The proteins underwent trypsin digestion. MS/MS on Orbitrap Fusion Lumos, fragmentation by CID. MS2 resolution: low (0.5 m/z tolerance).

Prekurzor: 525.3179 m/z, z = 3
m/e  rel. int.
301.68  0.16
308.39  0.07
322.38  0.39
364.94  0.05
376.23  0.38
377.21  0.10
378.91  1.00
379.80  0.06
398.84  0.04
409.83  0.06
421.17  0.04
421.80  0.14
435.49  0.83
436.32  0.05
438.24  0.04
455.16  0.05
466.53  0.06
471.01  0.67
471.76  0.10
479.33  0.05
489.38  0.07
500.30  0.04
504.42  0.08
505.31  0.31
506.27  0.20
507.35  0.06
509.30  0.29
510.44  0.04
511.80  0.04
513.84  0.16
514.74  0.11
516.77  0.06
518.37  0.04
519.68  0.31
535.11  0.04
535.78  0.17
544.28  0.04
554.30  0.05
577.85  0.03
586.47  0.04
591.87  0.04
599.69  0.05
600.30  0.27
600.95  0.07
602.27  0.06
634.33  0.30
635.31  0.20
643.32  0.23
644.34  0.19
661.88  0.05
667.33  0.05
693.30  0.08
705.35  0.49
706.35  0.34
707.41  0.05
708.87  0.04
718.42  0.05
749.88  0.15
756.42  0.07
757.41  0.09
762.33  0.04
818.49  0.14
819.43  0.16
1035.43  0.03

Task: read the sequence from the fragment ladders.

The precursor, m/z 525.3179 with charge state 3+, has neutral mass 1572.932 Da.

y ions read from the C-terminal end; the starting point is water plus a proton (19.018):
y1 376.23: +357.21 = K(+229.16)
y2 505.31: +129.08 = E
y3 634.33: +129.02 = E
y4 705.35: +71.02 = A
y5 818.49: +113.14 = L/I
Last y ion to whole peptide (MH+): 755.45 = a stretch that the mass alone does not identify

b series, reading in from the N-terminus, initial value a proton (1.007):
b? 643.32: +642.31 = a stretch that the mass alone does not identify
b? 756.42: +113.10 = L/I

These steps get as far as <642.31>LLAEEK(+229.16), leaving the gaps open. I and L are not distinguished.

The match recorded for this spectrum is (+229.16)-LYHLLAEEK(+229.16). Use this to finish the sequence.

642.31 = (+229.16)-LYH (calculated 642.369)
The whole peptide comes to 1572.928 Da, against 1572.932 measured.

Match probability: 99%
Labelled peaks:
- b3^2, 322.38
- y1, 376.23
- y1 M+1, 377.21
- b4^2, 378.91
- y5^2, 409.83
- b5^2, 435.49
- b6^2, 471.01
- y2, 505.31
- b7^2, 535.78
- b8^2, 600.30
- y3, 634.33
- b3, 643.32
- y4, 705.35
- b4, 756.42
- y5, 818.49